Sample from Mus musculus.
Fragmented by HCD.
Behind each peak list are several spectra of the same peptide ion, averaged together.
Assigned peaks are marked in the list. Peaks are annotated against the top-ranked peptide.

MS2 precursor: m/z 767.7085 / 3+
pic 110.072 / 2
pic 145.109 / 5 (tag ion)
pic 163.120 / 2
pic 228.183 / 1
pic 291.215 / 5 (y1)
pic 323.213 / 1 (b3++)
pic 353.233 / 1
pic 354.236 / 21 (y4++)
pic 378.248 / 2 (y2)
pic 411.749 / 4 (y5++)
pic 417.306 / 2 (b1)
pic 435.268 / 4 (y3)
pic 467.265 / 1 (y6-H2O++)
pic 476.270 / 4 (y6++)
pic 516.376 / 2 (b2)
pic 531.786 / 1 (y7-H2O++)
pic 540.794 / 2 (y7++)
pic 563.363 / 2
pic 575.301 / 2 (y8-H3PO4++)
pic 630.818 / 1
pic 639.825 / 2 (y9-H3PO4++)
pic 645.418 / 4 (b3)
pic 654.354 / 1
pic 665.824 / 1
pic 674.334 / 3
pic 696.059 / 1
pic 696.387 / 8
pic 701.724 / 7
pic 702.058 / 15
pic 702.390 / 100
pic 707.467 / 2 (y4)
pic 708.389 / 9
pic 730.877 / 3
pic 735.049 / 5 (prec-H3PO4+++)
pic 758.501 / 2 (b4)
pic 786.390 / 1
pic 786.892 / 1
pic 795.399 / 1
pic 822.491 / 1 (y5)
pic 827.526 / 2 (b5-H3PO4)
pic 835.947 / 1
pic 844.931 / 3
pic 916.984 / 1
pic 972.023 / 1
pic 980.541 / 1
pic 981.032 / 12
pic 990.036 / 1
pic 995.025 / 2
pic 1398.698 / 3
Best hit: (+144.10)-K(+144.10)VELS(+79.97)ES(+79.97)EEDK(+144.10)GSK(+144.10)
Match confidence: very strong
Next best: -
Matched intensity: 28%
Protein: Serine/arginine repetitive matrix protein 1 (Srrm1, Q52KI8)
Protein positions: 457-470
Species: Mus musculus
Order not shown by the fragments: S5-S7